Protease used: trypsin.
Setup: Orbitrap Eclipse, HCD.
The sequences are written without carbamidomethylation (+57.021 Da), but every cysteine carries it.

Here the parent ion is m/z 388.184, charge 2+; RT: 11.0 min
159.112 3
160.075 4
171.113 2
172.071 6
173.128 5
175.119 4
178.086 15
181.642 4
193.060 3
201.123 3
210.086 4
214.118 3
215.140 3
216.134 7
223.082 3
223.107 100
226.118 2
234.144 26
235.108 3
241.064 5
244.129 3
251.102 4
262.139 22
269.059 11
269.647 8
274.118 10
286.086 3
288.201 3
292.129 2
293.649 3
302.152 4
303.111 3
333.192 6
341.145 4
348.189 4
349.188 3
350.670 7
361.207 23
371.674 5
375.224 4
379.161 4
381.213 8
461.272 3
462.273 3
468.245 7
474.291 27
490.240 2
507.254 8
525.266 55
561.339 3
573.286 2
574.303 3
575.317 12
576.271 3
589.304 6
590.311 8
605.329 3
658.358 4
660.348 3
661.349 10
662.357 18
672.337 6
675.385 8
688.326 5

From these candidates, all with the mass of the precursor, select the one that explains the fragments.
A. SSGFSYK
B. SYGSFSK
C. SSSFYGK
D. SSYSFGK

Answer: B (SYGSFSK). Matched b and y ion counts: 2 for A, 6 for B, 1 for C and 1 for D.

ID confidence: 99%
Marked peaks: 216.134 y2-18; 223.107 a2; 234.144 y2; 251.102 b2; 274.118 GSF-18 internal; 292.129 GSF internal; 379.161 GSFS internal; 381.213 y3; 468.245 y4; 507.254 y5-18; 525.266 y5; 688.326 y6
Apparently also in the isolation window: NGMIVDK, 2+, precursor 388.70. Ions: 172.071 b2; 262.139 y2; 303.111 b3; 361.207 y3; 474.291 y4; 605.329 y5; 662.357 y6